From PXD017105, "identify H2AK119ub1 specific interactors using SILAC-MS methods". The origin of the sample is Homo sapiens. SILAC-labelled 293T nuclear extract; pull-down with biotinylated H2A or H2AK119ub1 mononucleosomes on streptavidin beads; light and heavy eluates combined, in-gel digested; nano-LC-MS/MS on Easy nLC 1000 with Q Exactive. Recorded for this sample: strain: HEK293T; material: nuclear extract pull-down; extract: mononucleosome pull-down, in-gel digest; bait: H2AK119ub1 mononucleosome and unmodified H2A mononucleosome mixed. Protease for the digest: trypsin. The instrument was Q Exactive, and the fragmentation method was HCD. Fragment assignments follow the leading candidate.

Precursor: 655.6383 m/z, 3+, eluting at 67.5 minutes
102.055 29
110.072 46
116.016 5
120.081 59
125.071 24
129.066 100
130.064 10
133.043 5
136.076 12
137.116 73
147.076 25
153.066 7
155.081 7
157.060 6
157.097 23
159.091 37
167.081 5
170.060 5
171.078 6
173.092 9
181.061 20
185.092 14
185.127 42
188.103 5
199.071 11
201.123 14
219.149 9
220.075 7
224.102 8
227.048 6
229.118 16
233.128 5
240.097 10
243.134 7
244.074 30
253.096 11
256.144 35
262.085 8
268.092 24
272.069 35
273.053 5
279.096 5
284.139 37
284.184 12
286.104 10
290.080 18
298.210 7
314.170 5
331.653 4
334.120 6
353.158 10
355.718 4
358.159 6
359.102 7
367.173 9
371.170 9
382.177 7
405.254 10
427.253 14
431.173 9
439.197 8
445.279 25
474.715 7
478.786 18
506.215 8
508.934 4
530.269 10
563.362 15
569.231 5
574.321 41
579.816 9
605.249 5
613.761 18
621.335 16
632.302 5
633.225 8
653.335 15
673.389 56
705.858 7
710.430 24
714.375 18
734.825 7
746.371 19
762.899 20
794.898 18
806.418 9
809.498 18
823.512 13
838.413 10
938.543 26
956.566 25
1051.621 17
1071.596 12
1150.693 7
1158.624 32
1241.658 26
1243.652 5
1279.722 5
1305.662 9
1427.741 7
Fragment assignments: y1 185.127, y2 298.210, y3 445.279, y4 574.321, y5 673.389, y6 809.498, y6^2 405.254, y7 956.566, y7^2 478.786, y8 1071.596, y9 1158.624, y9^2 579.816, y10 1305.662, y10^2 653.335, y11^2 746.371, y12^2 794.898, y12^3 530.269, y13^2 838.413, b2 290.080, y10-64 1241.658, y10-64^2 621.335, y11-64 1427.741, y11-64^2 714.375, y12-64^2 762.899, y13-64^2 806.418, b2-18 272.069, b3-18 359.102, a1 102.055, a2 262.085, int SPW-18 353.158, int SPW 371.170, int PWM(+15.99) 431.173, Imm-F 120.081, Imm-C(cam) 133.043, Imm-W 159.091
Best match: EC(+57.02)SPWM(+15.99)SDFK(+8.01)VEFLR(+10.01)
Match confidence: confident, 99%
Theoretical neutral mass: 1963.8927 Da
Backbone bonds with an ion: 13 of 14
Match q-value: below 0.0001
Observed mass: 1963.893 Da
Residues the ladder does not order: E1-C2